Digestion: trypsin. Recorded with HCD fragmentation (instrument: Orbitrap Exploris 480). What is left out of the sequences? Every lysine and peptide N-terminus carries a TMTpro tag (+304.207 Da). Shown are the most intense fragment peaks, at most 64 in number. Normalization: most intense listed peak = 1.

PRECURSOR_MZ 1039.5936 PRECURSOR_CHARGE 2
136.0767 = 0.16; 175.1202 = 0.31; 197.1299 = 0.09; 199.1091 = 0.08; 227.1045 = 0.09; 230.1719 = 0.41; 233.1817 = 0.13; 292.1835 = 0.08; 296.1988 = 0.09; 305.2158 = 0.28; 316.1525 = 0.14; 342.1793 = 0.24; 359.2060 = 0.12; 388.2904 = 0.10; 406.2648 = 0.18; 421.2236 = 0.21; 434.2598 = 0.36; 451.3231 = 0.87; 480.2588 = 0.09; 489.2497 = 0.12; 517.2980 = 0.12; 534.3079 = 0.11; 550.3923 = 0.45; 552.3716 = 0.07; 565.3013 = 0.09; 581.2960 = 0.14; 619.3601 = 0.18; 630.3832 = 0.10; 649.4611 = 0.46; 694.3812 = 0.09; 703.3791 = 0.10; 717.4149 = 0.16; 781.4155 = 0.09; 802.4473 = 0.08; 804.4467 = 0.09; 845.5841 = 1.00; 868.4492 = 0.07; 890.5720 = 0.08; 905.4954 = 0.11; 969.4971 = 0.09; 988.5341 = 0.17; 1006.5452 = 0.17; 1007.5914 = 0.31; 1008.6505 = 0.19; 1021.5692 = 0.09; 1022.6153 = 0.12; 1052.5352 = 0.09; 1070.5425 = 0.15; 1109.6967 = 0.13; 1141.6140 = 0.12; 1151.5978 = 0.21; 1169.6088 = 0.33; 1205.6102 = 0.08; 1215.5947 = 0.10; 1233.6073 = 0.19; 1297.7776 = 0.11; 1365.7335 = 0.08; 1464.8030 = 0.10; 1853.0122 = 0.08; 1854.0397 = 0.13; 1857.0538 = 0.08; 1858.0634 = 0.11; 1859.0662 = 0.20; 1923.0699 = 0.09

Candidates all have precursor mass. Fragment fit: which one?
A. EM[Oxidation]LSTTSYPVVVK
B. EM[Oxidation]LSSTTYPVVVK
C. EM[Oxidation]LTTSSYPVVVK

Choose B, EM[Oxidation]LSSTTYPVVVK. Counting the matched b and y ions gives 12 for A, 15 for B and 10 for C.

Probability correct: 0.99
Labelled peaks: 136.0767 (Y immonium) | 197.1299 (int(PV)) | 296.1988 (int(PVV)) | 305.2158 (intact tag) | 406.2648 (a(1)) | 434.2598 (b(1)) | 451.3231 (y(1)) | 517.2980 (b(2)-CH4SO) | 550.3923 (y(2)) | 581.2960 (b(2)) | 630.3832 (b(3)-CH4SO) | 649.4611 (y(3)) | 694.3812 (b(3)) | 717.4149 (b(4)-CH4SO) | 781.4155 (b(4)) | 804.4467 (b(5)-CH4SO) | 845.5841 (y(5)) | 868.4492 (b(5)) | 905.4954 (b(6)-CH4SO) | 969.4971 (b(6)) | 1006.5452 (b(7)-CH4SO) | 1007.5914 (p-CH4SO(2+)) | 1008.6505 (y(6)) | 1052.5352 (b(7)-H2O) | 1070.5425 (b(7)) | 1109.6967 (y(7)) | 1169.6088 (b(8)-CH4SO) | 1205.6102 (a(8)) | 1215.5947 (b(8)-H2O) | 1233.6073 (b(8)) | 1297.7776 (y(9)) | 1365.7335 (b(10)-CH4SO) | 1464.8030 (b(11)-CH4SO)